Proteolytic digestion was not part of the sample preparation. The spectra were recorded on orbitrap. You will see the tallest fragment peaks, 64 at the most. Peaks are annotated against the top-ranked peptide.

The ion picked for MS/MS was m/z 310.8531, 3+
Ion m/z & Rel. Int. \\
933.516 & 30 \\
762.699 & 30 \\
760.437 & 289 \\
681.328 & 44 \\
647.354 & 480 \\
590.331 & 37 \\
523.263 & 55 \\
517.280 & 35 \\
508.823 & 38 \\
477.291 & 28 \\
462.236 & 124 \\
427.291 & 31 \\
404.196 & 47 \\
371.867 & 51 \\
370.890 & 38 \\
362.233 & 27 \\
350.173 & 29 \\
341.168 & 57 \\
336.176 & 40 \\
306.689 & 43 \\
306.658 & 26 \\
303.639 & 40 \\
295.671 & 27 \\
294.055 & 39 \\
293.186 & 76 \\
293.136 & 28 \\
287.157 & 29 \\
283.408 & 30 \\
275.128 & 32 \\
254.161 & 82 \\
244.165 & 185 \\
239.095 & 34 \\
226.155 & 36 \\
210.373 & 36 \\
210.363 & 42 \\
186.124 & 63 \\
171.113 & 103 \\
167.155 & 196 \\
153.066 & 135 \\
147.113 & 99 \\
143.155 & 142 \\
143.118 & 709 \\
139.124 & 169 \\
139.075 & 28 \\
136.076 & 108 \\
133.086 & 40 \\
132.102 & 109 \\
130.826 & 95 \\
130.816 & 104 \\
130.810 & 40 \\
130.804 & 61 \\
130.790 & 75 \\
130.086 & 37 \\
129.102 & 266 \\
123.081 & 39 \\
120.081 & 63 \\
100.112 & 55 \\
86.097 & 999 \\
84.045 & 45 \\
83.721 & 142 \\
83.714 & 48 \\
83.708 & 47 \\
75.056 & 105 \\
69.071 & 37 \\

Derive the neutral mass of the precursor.
Take the m/z, subtract 1.00728, multiply what remains by 3, and you get 929.537 Da.

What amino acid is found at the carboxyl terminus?
K = lysine.

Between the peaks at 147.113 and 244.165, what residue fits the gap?
The two peaks differ by 97.052; this matches proline (P), residue mass 97.053.

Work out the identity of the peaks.
86.097: immonium L/I | 129.102: y1-H2O | 130.086: y1-NH3 | 143.118: a2 | 147.113: y1 | 171.113: b2 | 186.124: internal-GK | 226.155: b5-H2O(2+) | 244.165: y2 | 287.157: y5-NH3(2+) | 295.671: y5(2+) | 404.196: internal-GKSM | 462.236: y4 | 590.331: y5 | 647.354: y6 | 760.437: y7

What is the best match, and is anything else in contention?
GILGKSMPK - secure, 99%

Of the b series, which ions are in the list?
b2.

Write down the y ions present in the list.
y1, y2, y4, y5, y6 and y7.